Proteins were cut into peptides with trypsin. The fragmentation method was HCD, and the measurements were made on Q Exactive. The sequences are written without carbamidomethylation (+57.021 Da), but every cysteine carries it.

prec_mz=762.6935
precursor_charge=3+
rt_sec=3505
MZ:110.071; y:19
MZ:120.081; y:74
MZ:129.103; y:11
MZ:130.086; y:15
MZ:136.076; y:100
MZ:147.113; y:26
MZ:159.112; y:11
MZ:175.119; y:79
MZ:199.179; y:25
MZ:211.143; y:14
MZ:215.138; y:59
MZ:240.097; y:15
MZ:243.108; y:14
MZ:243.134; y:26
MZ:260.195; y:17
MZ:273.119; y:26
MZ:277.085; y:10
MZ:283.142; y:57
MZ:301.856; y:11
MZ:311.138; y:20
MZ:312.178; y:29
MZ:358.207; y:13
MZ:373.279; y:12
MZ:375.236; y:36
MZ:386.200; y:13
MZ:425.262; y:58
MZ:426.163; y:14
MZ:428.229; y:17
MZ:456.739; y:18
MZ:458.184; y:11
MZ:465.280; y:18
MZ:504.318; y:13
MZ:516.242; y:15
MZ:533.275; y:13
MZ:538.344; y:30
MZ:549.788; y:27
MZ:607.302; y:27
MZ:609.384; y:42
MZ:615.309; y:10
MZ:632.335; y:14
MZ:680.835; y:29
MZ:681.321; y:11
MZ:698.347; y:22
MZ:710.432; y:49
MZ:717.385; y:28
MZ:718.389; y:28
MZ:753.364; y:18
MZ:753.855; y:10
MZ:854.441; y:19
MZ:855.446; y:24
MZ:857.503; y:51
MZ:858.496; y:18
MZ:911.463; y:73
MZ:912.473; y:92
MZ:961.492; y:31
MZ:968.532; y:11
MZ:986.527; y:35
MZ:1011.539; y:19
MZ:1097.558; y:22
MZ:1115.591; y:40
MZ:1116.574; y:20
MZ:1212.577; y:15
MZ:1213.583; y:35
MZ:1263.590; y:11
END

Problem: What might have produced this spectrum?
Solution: LEQNYDNFM[Oxidation]EEFTAILHR [highly likely]

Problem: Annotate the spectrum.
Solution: {"immonium Y": 136.08, "y1": 175.12, "immonium F": 120.08, "a2": 215.14, "y3": 425.26, "y7": 857.50, "y6": 710.43, "y5": 609.38, "y9": 1115.59, "y4": 538.34, "y2": 312.18, "y9-17^2": 549.79, "b2": 243.13, "immonium H": 110.07, "y12-18^2": 753.36, "int QN": 243.11, "y8-18": 968.53, "y12-17^2": 753.86, "int M[Oxidation]E": 277.09}

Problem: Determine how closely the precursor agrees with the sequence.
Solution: Theoretical m/z = 762.6880, thus error = +7.2 ppm.

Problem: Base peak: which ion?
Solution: m/z 136.076 is immonium Y: the immonium ion of tyrosine.

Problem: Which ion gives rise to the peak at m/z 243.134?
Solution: m/z: 243.134 | Ion: b2 | Description: the first 2 residues (LE), charge 1+

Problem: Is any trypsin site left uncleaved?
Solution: The peptide contains none.